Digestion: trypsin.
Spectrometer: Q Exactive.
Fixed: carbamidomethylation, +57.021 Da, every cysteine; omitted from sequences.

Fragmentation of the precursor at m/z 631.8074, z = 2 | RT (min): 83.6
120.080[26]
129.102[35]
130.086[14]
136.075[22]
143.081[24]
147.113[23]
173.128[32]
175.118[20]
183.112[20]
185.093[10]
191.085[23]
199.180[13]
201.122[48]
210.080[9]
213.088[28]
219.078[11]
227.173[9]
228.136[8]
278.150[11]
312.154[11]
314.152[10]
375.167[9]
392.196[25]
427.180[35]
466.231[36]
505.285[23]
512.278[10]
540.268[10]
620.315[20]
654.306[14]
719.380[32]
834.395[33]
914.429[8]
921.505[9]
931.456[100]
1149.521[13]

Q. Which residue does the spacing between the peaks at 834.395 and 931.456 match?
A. Difference 97.061, in line with proline (P) (residue mass 97.053).

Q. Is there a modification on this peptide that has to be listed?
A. No modifications to list.

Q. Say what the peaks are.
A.
y1-H2O 129.102
y1-NH3 130.086
y1 147.113
a2 173.128
b2-H2O 183.112
PD-CO internal 185.093
SM-CO internal 191.085
b2 201.122
PD internal 213.088
SM internal 219.078
LN internal 228.136
y2 278.150
PDV internal 312.154
b3-H2O 314.152
y3-NH3 375.167
y3 392.196
PDVD internal 427.180
y8++ 466.231
y4 505.285
PDVDL internal 540.268
y5 620.315
PDVDLN internal 654.306
y6 719.380
y7 834.395
y8-NH3 914.429
y8 931.456
y10 1149.521

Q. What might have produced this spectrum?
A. ISMPDVDLNMK
Certainty: 0.99